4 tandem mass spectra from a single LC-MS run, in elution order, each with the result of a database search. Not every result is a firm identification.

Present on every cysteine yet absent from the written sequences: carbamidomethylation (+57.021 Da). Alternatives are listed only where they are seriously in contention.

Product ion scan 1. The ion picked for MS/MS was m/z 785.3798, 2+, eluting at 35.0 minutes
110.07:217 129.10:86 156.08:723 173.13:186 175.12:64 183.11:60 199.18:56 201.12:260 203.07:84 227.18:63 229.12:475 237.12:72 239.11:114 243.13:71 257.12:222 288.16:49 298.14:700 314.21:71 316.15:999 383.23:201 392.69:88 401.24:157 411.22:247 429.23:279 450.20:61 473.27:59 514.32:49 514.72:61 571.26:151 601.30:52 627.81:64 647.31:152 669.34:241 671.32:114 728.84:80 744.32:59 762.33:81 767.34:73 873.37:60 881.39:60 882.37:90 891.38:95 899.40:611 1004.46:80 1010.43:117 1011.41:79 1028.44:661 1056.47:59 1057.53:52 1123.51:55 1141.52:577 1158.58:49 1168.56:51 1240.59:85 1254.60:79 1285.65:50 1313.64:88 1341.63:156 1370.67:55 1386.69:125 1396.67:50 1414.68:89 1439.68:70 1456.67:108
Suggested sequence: IDSLLEN[+0.9840]DRQQTH
Confidence in the match: confident, 98%
Mass error: +1.3 ppm; Organism: Homo sapiens; Neutral mass: 1568.745 Da; Stretches of unproven order: R9-Q11
Annotation: 110.07 (immonium H), 156.08 (y_1), 199.18 (int. LL-28), 201.12 (a_2), 203.07 (int. DS), 227.18 (int. LL), 229.12 (b_2), 239.11 (y_2-18), 243.13 (int. LE), 257.12 (y_2), 288.16 (a_3), 298.14 (b_3-18), 314.21 (int. SLL), 316.15 (b_3), 392.69 (y_6^2+), 401.24 (a_4), 411.22 (b_4-18), 429.23 (b_4), 450.20 (y_7^2+), 514.72 (y_8^2+), 571.26 (y_9^2+), 627.81 (y_10^2+), 669.34 (y_5), 671.32 (y_11^2+), 728.84 (y_12^2+), 767.34 (y_6-17), 881.39 (y_7-18), 882.37 (y_7-17), 899.40 (y_7), 1010.43 (y_8-18), 1011.41 (y_8-17), 1028.44 (y_8), 1123.51 (y_9-18), 1141.52 (y_9), 1168.56 (b_10-17), 1254.60 (y_10), 1285.65 (a_11), 1313.64 (b_11), 1341.63 (y_11), 1386.69 (a_12), 1396.67 (b_12-18), 1414.68 (b_12), 1456.67 (y_12)

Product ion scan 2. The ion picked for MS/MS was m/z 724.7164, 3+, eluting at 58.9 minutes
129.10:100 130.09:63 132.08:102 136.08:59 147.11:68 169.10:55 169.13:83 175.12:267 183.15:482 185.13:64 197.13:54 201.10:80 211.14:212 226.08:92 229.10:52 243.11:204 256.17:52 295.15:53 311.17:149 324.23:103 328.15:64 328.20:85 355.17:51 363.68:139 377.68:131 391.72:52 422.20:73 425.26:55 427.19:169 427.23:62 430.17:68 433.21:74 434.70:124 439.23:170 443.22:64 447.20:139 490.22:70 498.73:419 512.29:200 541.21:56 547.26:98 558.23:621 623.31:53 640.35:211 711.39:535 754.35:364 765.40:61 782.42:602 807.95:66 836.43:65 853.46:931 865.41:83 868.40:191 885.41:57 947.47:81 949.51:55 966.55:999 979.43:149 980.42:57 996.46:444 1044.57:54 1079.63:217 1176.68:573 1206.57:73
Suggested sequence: PMSNQPVNQPILAAAQSLHR
Confidence in the match: tentative, 40%
Could also be: MPSNQPVNQPILAAAQSLHR - doubtful, 30%
Neutral mass: 2171.127 Da
Annotation (top candidate): 169.13 (int. PV-28), 175.12 (y_1), 183.15 (int. PI-28), 185.13 (int. LA), 197.13 (int. PV), 201.10 (a_2), 211.14 (int. PI), 229.10 (b_2), 243.11 (int. NQ), 256.17 (int. LAA), 295.15 (y_2-17), 311.17 (int. PVN), 324.23 (int. PIL), 391.72 (y_7^2+), 425.26 (y_3), 427.19 (int. SNQP), 427.23 (y_8^2+), 430.17 (b_4), 439.23 (int. NQPV), 512.29 (y_4), 541.21 (b_5-17), 558.23 (b_5), 640.35 (y_5), 711.39 (y_6), 754.35 (b_7), 765.40 (y_7-17), 782.42 (y_7), 807.95 (y_15^2+), 853.46 (y_8), 868.40 (b_8), 966.55 (y_9), 979.43 (b_9-17), 996.46 (b_9), 1079.63 (y_10), 1176.68 (y_11)

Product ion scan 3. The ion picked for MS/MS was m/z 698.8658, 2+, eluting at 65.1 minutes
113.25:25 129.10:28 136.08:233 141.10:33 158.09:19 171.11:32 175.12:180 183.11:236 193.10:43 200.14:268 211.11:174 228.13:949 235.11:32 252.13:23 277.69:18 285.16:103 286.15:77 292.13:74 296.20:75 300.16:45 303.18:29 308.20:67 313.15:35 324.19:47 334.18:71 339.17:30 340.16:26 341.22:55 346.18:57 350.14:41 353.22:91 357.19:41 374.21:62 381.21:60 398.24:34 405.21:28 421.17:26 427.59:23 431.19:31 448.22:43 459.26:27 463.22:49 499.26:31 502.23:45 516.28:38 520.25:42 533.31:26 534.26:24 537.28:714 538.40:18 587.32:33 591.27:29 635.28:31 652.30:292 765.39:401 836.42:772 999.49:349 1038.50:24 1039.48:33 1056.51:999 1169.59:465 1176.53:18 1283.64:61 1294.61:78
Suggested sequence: LNLGYALDYAQR
Confidence in the match: confident, 99%
Mass error: +1.7 ppm; Organism: Homo sapiens; Neutral mass: 1395.717 Da; Stretches of unproven order: none
Annotation: 136.08 (immonium Y), 158.09 (y_1-17), 171.11 (int. LG), 175.12 (y_1), 200.14 (a_2), 211.11 (b_2-17), 228.13 (b_2), 235.11 (int. YA), 285.16 (int. NLG), 286.15 (y_2-17), 292.13 (int. GYA), 300.16 (int. ALD), 303.18 (y_2), 324.19 (b_3-17), 334.18 (int. LGY), 341.22 (b_3), 350.14 (int. DYA), 357.19 (y_3-17), 374.21 (y_3), 381.21 (b_4-17), 398.24 (b_4), 405.21 (int. LGYA), 448.22 (int. NLGY), 463.22 (int. YALD), 520.25 (y_4-17), 537.28 (y_4), 635.28 (y_5-17), 652.30 (y_5), 765.39 (y_6), 836.42 (y_7), 999.49 (y_8), 1038.50 (y_9-18), 1039.48 (y_9-17), 1056.51 (y_9), 1169.59 (y_10), 1283.64 (y_11)

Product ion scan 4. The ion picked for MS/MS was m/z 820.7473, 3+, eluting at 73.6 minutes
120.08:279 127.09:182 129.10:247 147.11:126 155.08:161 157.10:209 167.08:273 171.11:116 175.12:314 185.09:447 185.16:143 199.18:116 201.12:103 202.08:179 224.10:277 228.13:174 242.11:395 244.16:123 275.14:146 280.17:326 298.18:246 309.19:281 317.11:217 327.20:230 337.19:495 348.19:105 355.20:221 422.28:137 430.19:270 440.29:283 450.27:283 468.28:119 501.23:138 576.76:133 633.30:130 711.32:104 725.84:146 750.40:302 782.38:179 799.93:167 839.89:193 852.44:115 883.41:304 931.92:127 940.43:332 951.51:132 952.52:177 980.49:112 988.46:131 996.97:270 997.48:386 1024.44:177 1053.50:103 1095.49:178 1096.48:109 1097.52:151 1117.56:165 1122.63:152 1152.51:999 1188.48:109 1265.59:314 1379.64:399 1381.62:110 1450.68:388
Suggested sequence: IGPSILNSDLAN[+0.9840]LGAECLRMLDS
Confidence in the match: fairly confident, 90%
Mass error: +6.7 ppm; Organism: Homo sapiens; Neutral mass: 2459.220 Da; Stretches of unproven order: I1-G2, P3-S4, N12-S23
Annotation: 171.11 (b_2), 224.10 (int. GPS-18), 242.11 (int. GPS), 280.17 (int. PSI-18), 298.18 (int. PSI), 317.11 (int. NSD), 327.20 (a_4), 337.19 (b_4-18), 355.20 (b_4), 430.19 (int. LNSD), 440.29 (a_5), 450.27 (b_5-18), 468.28 (b_5), 725.84 (y_13^2+), 782.38 (y_14^2+), 839.89 (y_15^2+), 883.41 (y_16^2+), 931.92 (y_17-17^2+), 940.43 (y_17^2+), 988.46 (y_18-17^2+), 996.97 (y_18^2+), 997.48 (y_18^2+ isotope), 1053.50 (y_19^2+), 1379.64 (y_12), 1450.68 (y_13)

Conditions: Source organism: Homo sapiens. Conditions of this sample: clinical group: histologically normal; time: adult; material: prostate; extract: basic reversed-phase peptide fractionation; method: basic reversed-phase fractionation, LTQ Orbitrap Elite; fraction: 21. These are HCD spectra.